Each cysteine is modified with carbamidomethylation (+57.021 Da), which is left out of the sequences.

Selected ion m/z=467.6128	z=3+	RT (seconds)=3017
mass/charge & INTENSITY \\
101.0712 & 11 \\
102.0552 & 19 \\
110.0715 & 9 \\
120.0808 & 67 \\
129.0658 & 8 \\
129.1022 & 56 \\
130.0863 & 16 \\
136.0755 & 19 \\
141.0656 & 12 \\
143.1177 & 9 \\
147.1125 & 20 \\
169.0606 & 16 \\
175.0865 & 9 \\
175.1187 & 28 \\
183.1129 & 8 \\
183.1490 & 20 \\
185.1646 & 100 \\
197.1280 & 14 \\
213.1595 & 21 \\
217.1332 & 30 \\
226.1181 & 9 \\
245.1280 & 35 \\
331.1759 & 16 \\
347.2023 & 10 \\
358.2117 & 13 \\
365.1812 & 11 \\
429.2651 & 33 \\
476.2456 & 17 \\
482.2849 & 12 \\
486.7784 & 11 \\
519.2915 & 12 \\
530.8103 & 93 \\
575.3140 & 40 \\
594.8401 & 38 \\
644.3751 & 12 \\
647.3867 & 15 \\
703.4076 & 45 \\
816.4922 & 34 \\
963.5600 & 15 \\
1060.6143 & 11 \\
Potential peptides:
* LVGAPFLKVEATR (0.99)
Modified residues: none
Elemental formula: C65H109N17O17
Mass error: -1.5 ppm
Bonds covered: 10 of 12
Observed mass: 1399.817 Da
Order not shown by the fragments: G3-A4, A11-T12
Assigned peaks:
101.0712	int. GA-CO
102.0552	immonium E
120.0808	immonium F
129.0658	int. GA
175.1187	y1
185.1646	a2
213.1595	b2
217.1332	int. PF-CO
226.1181	int. GAP
245.1280	int. PF
347.2023	y3
358.2117	int. PFL
476.2456	y4
482.2849	y8(2+)
530.8103	y9(2+)
575.3140	y5
594.8401	y11(2+)
644.3751	y12(2+)
703.4076	y6
816.4922	y7
963.5600	y8
1060.6143	y9

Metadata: The sample was sourced from Moorella thermoacetica ATCC 39073. enzyme=trypsin. Measured on Exactive Plus (HCD).